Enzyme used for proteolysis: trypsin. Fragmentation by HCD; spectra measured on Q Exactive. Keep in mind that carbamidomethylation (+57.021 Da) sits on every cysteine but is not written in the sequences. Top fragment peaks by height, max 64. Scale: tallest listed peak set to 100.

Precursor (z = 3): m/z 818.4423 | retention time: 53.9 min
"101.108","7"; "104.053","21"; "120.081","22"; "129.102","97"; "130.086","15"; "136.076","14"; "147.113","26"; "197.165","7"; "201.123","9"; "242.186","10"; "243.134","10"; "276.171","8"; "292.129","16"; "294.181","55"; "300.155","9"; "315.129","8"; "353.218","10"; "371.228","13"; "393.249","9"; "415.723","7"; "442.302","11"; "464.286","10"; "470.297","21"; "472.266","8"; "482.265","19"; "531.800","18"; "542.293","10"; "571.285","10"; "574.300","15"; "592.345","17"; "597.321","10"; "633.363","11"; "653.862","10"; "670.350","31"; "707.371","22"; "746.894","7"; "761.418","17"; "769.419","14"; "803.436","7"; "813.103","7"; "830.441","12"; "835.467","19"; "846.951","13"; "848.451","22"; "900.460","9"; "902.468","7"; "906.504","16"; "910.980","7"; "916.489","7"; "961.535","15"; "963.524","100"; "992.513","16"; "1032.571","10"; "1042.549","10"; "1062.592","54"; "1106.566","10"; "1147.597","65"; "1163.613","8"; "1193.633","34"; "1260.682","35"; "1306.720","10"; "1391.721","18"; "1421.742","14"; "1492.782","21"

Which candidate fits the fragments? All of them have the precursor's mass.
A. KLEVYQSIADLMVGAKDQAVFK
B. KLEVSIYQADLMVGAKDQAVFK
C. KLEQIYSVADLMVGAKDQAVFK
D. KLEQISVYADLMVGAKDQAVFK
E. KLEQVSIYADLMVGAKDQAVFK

Answer: A
Matched b and y ions per candidate: 36 for A, 30 for B, 28 for C, 28 for D and 28 for E.

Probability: 0.99
Matched peaks: 101.108: a1; 104.053: imm(M); 120.081: imm(F); 129.102: y1-H2O; 130.086: y1-NH3; 136.076: imm(Y); 147.113: y1; 201.123: int(SI); 242.186: b2; 243.134: int(LE); 276.171: y2-H2O; 292.129: int(YQ); 294.181: y2; 300.155: int(IAD); 315.129: int(DQA); 353.218: b3-H2O; 371.228: b3; 393.249: y3; 415.723: b7-H2O++; 442.302: a4; 464.286: y4; 470.297: b4; 472.266: b8-H2O++; 482.265: y9++; 531.800: y10++; 574.300: b10++; 592.345: y5; 597.321: y11++; 633.363: b5; 653.862: y12++; 707.371: y6; 746.894: y14++; 761.418: b6; 803.436: y15++; 830.441: b7-H2O; 835.467: y7; 846.951: y16++; 848.451: b7; 902.468: y17-NH3++; 906.504: y8; 910.980: y17++; 961.535: b8; 963.524: y9; 992.513: y18++; 1032.571: b9; 1062.592: y10; 1106.566: y20++; 1147.597: b10; 1193.633: y11; 1260.682: b11; 1306.720: y12; 1391.721: b12; 1421.742: y13; 1492.782: y14